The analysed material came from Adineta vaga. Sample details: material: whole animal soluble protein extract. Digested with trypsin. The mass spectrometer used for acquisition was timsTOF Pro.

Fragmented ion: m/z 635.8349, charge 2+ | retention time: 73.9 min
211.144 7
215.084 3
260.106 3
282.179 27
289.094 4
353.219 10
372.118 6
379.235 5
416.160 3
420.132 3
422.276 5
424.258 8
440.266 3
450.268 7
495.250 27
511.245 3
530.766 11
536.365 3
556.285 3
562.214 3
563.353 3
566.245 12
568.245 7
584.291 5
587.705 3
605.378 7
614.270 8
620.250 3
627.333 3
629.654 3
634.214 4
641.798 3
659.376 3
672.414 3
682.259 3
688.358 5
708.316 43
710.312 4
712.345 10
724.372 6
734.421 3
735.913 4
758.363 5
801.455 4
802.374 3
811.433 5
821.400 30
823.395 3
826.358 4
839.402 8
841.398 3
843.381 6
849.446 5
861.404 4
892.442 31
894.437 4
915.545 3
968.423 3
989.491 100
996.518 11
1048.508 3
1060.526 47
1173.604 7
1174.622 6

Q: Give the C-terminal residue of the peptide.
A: Lysine (K)

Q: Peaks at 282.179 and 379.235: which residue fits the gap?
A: The spacing comes out at 97.056. That corresponds to proline (P), residue mass 97.053.

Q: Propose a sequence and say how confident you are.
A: PLAPALAAC[+57.0215]QMK
Confidence in the match: 99%
Alternative assignments: none close

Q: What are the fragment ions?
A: 211.14: b_2, 260.11: QM internal, 282.18: b_3, 289.09: C[+57.0215]Q internal, 353.22: LAPA internal, 379.24: b_4, 422.28: a_5, 424.26: PALAA internal, 450.27: b_5, 495.25: y_9++, 530.77: y_10++, 563.35: b_6, 566.25: y_4, 620.25: y_5-NH3, 627.33: precursor-NH3++, 708.32: y_6, 821.40: y_7, 892.44: y_8, 989.49: y_9, 1060.53: y_10, 1173.60: y_11

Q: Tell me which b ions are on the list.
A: b2, b3, b4, b5 and b6.

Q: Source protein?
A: Thymidine phosphorylase (EDS130_LOCUS29998, A0A814Y0P3, Adineta ricciae), residues 101 to 112; it is shared, with other genes numbering 2.

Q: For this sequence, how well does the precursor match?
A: Theoretical m/z 635.8360; mass error -1.7 ppm.